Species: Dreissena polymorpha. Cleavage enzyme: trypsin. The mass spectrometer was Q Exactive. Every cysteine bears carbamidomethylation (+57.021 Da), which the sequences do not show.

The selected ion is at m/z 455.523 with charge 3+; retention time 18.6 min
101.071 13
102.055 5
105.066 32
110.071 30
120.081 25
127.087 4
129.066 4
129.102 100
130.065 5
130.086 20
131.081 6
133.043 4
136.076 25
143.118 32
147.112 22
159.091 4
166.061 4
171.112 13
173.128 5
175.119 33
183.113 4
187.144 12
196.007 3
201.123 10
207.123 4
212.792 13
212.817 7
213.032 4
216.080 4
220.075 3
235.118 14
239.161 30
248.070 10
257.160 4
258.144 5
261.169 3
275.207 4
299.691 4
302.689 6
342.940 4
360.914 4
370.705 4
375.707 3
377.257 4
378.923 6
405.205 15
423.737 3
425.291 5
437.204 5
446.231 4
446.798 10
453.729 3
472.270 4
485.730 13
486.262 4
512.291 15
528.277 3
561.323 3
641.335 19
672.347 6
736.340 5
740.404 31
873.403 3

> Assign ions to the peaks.
y1 147.112 | y5 736.340 | y6 873.403 | y6++ 437.204 | y7++ 485.730 | b2 248.070 | y1-H2O 129.102 | y1-NH3 130.086 | y2-H2O 257.160 | y2-NH3 258.144 | y4-CH4SO 486.262 | y5-CH4SO 672.347 | y6-CH4SO++ 405.205 | y7-CH4SO++ 453.729 | a2 220.075 | imm(Q) 101.071 | imm(H) 110.071 | imm(C(cam)) 133.043 | imm(W) 159.091

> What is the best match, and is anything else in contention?
SCM(ox)PHWM(ox)QQK
Confidence in the match: confident, 99%
Alternatives: none in contention